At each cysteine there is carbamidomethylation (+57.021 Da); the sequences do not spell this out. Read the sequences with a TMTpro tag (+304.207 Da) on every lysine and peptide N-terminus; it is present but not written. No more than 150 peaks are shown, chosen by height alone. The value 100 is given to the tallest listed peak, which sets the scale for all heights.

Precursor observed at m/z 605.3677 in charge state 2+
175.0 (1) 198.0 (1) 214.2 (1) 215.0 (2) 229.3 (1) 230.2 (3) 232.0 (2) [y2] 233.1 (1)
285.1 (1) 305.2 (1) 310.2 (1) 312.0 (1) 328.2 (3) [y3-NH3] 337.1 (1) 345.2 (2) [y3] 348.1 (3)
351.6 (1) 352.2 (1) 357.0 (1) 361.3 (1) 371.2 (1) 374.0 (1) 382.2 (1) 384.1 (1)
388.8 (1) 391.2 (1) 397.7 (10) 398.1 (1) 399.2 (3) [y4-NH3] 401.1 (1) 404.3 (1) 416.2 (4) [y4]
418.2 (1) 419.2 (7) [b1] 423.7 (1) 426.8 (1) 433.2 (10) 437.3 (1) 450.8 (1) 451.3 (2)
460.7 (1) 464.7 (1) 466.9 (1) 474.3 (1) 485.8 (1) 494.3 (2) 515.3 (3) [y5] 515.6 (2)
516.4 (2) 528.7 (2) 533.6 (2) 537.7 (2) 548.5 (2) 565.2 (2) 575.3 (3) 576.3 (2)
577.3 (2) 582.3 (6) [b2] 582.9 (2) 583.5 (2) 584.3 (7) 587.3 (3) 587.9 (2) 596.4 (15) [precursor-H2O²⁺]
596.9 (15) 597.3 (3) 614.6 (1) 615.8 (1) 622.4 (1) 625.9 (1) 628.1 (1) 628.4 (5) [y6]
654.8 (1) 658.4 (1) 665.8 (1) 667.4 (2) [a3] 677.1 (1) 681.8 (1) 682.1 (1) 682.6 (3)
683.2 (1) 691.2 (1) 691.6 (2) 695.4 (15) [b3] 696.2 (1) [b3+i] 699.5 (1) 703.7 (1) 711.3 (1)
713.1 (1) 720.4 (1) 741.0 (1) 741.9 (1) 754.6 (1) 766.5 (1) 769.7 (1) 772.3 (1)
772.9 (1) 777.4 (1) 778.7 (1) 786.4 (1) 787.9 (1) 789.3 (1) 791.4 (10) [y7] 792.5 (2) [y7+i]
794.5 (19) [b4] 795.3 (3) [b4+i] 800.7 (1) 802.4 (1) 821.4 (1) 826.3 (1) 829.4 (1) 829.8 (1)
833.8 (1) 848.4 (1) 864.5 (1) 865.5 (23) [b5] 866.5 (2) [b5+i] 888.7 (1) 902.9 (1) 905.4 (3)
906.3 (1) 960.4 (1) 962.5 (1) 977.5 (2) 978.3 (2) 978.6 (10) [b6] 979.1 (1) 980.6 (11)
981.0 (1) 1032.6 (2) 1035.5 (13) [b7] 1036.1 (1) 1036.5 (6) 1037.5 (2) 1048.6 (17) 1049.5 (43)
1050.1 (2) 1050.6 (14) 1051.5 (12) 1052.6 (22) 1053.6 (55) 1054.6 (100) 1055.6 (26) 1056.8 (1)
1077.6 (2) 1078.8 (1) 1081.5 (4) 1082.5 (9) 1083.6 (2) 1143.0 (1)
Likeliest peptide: NYLVALGR
ID confidence: 0.99
Close rivals: none in contention
Chemical formula: C49[13C]7H93N13[15N]2O14; Calculated monoisotopic mass: 1208.7202 Da; Precursor error: +0.5 ppm; Matched intensity: 24%; Backbone bonds with an ion: 7 of 7; From protein: Penicillin amidase family protein (KY5_0496c, A0A291Q1Z8); Position in protein: 93-100; Taxon: Streptomyces formicae; Measured neutral mass: 1208.721 Da; Order not fixed by the main ion series: none

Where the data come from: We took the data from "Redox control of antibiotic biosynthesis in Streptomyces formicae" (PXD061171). The sample under study is from Streptomyces formicae. The sample: material: whole-cell biomass; medium: SFM agar; time: 5 days growth. Cleaved with trypsin. The instrument was Orbitrap Eclipse, and the fragmentation method was CID. Fragment tolerance: 0.5 m/z.